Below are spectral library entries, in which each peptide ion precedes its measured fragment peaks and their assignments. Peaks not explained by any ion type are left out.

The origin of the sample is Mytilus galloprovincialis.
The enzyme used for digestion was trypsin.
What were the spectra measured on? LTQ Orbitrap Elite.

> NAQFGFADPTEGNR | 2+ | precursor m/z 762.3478
101.071	15	imm. Q
120.081	15	imm. F
158.092	12	a2
169.061	3	b2-NH3
175.119	16	y1
186.087	7	b2
276.134	3	internal QF
314.146	12	b3
346.183	25	y3
461.211	7	b4
499.215	3	internal PTEGN
655.315	5	y6-H2O
656.298	8	y6-NH3
673.327	100	y6
859.390	10	y8
1063.484	24	y10
Match confidence: 99%